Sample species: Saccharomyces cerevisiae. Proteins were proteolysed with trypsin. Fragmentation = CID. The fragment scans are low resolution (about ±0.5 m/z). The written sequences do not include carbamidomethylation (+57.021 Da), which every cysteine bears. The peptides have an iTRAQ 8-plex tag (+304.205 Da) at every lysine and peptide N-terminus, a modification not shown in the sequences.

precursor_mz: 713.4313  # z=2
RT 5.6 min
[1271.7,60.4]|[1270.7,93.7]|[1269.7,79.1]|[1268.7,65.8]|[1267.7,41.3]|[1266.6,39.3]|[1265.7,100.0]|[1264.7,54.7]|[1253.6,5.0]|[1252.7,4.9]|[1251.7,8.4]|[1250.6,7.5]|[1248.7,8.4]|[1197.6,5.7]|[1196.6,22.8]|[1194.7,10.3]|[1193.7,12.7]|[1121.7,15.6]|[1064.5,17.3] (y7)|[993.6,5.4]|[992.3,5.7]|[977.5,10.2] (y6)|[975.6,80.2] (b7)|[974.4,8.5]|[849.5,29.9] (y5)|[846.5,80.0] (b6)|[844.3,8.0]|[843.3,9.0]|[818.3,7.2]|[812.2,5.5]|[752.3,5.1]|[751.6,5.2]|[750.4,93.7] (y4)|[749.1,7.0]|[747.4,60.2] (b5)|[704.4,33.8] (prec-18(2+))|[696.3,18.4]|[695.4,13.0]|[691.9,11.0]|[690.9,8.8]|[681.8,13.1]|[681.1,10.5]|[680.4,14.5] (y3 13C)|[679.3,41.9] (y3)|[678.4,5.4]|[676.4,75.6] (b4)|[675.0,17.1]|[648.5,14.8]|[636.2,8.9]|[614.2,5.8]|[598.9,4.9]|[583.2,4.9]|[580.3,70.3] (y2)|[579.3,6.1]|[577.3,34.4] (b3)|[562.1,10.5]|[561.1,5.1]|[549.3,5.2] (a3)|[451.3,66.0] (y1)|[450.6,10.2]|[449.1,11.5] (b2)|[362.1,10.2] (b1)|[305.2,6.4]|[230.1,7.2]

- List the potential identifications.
  GSQVAVEK (0.99)

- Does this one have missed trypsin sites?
  Zero missed sites.